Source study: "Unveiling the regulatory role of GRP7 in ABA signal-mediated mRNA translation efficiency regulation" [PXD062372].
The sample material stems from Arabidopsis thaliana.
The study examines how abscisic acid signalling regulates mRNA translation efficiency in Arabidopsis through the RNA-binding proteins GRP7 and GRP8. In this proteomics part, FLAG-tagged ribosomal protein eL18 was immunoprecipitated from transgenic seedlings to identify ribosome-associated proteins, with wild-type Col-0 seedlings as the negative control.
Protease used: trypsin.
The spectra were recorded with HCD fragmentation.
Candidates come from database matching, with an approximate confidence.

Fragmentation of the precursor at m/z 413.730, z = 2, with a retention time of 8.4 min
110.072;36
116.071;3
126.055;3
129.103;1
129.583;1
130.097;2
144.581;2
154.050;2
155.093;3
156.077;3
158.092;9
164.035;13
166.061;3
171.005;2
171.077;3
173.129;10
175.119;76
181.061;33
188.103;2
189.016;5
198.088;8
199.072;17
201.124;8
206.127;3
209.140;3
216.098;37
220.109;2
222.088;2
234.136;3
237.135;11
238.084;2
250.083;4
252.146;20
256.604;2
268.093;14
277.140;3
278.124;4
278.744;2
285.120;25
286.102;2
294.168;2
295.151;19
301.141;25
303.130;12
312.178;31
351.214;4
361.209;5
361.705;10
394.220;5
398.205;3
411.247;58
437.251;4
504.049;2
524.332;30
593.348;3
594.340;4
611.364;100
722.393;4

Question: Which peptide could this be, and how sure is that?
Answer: NTSLVHR [99%]

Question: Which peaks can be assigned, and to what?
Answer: {"Imm-H": 110.072, "y1-NH3": 158.092, "int SL-CO": 173.129, "y1": 175.119, "a2": 188.103, "b2-H2O": 198.088, "b2-NH3": 199.072, "int SL": 201.124, "int VH-CO": 209.140, "b2": 216.098, "int VH": 237.135, "b3-H2O": 285.120, "b3-NH3": 286.102, "y2-H2O": 294.168, "y2-NH3": 295.151, "b3": 303.130, "y2": 312.178, "y3-NH3": 394.220, "b4-H2O": 398.205, "y3": 411.247, "int SLVH": 437.251, "y4": 524.332, "y5-H2O": 593.348, "y5-NH3": 594.340, "y5": 611.364}

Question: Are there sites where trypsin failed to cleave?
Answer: The peptide contains none.

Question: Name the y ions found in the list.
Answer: y1, y2, y3, y4 and y5.

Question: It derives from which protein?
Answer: beta-fructofuranosidase (AT9943_LOCUS1044, A0A7G2DT37), residues 672 to 678; the same sequence is also encoded elsewhere (other genes: 4).